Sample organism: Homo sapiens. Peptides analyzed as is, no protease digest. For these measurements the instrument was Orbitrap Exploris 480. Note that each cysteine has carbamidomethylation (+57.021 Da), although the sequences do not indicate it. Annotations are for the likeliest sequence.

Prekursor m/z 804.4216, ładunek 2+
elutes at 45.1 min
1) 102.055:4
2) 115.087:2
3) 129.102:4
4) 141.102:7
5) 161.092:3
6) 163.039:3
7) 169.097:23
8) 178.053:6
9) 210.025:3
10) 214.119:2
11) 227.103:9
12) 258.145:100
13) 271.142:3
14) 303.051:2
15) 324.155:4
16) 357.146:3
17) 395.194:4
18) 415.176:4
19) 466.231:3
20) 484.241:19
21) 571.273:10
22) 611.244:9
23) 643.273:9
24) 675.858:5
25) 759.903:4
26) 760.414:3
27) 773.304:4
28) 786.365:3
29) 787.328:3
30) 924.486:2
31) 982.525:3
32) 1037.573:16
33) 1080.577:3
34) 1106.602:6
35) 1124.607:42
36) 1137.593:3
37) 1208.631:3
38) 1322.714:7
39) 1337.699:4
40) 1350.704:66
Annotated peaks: 258.15 y3 | 1350.70 b14 | 1124.61 b12 | 169.10 PA internal | 484.24 y5 | 1037.57 b11 | 571.27 y6 | 227.10 PE internal | 1322.71 a14 | 141.10 PA-28 internal | 1106.60 b12-18 | 675.86 b14^2 | 395.19 PEPA internal | 324.16 PEP internal | 759.90 b16^2 | 102.06 E immonium | 1337.70 y13 | 161.09 y2 | 466.23 y5-18 | 271.14 b4 | 214.12 b3 | 924.49 b10 | 115.09 a2
Putative IDs: {"AAAGPLARDTLSPEPAA": "99%"}
Modifications: none
Formula: C69H114N20O24
Monoisotopic mass: 1606.8315 Da
Precursor error: -1.8 ppm
Matched intensity: 83%
Backbone bonds with an ion: 8 of 16
Protein match: Neuropeptide W (NPW, Q8N729)
Measured neutral mass: 1606.829 Da
Order not fixed by the main ion series: P5-T10, P13-E14